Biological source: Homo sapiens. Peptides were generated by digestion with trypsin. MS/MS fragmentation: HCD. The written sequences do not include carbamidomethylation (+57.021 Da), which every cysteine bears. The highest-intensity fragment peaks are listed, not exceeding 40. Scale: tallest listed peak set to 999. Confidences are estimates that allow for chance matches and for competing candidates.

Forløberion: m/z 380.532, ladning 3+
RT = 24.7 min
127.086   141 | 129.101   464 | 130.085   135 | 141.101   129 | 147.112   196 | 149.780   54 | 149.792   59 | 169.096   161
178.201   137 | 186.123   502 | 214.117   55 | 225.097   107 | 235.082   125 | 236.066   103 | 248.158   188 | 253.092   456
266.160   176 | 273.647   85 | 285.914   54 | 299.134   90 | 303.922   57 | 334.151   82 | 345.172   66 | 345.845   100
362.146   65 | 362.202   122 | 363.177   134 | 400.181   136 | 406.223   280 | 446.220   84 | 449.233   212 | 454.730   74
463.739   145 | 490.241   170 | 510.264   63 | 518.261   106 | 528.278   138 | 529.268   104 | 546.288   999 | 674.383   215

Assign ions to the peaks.
mz,ion
147.112,y1 +K
248.158,y2 +T
362.202,y3 +N
449.233,y4 +S
546.288,y5 +P
273.647,y5^2+
674.383,y6 +K
406.223,y7^2+ +H
463.739,y8^2+ +D
214.117,b2 +NV
129.101,y1-H2O
130.085,y1-NH3
345.172,y3-NH3
528.278,y5-H2O
529.268,y5-NH3
454.730,y8-H2O^2+
225.097,b4-NH3^2+
186.123,a2
253.092,internal DH
266.160,internal HK
299.134,internal PSN
400.181,internal PSNT

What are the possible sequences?
NVDHKPSNTK (99%)